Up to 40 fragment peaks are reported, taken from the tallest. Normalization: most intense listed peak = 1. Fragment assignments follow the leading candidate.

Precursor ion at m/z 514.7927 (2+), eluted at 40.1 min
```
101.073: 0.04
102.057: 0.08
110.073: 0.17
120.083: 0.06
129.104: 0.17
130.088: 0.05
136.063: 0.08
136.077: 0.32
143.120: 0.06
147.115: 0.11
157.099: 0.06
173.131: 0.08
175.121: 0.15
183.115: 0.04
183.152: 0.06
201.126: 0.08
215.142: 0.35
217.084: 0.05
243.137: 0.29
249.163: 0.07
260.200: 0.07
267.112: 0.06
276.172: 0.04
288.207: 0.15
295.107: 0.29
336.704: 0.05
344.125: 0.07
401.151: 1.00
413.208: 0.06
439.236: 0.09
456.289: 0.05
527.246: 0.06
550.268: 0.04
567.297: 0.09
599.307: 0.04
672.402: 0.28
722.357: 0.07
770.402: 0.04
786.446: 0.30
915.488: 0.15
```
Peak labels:
215.142 → a2
786.446 → y7
243.137 → b2
672.402 → y6
129.104 → y1-H2O
915.488 → y8
147.115 → y1
102.057 → imm(E)
260.200 → y2
413.208 → int(PSEV)
336.704 → y6^2
130.088 → y1-NH3
Ranked matches:
1. IENPSEVLK (confident)
Theoretical neutral mass: 1027.5550 Da
Mass error: +15.4 ppm
Matched intensity: 36%
Bonds covered: 5 of 8
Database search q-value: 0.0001
Protein: 30S ribosomal protein S1 (rpsA, A0AB35G0T7)
Position in protein: 320-328
Neutral mass: 1027.571 Da
Order not fixed by the main ion series: P4-V7

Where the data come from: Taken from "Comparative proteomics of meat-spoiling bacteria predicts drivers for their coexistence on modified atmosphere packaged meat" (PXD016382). Conditions of this sample: material: bacterial cells; medium: meat simulation medium; time: exponential growth phase. enzyme=trypsin. These are HCD spectra acquired on Q Exactive HF-X.